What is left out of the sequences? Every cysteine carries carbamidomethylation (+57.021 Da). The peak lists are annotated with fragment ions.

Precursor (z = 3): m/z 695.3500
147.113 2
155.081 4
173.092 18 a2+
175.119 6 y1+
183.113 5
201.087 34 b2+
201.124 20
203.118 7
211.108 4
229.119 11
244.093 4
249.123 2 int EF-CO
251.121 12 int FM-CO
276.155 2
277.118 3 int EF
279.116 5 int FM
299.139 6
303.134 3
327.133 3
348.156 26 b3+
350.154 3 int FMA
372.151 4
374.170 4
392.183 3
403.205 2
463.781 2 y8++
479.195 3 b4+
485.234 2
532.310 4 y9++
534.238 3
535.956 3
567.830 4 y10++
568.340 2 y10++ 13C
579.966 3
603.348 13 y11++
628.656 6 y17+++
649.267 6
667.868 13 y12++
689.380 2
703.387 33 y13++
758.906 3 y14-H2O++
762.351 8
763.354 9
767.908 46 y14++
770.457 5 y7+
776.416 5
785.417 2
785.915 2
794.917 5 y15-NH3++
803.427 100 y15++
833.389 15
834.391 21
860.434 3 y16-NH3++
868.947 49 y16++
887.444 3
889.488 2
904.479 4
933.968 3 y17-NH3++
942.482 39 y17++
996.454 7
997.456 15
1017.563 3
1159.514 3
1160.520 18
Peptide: AEFMAEAEAAHRPASQVLR (0.99)
PTMs: none
Molecular formula: C89H142N28O28S
Calculated monoisotopic mass: 2083.0269 Da
Bond coverage: 12 of 18
Source protein: Antitoxin of toxin-antitoxin stability system (GPY51_20225, A0A6L9JP17)
Residues: 17-35
Species: Photorhabdus laumondii
Precursor neutral mass: 2083.028 Da
Order not fixed by the main ion series: A1-E2, P13-L18

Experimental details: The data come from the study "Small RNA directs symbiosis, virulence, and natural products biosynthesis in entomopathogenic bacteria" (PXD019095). Sample source (organism): Photorhabdus laumondii. Digested with trypsin. Mass spectrometer: Q Exactive.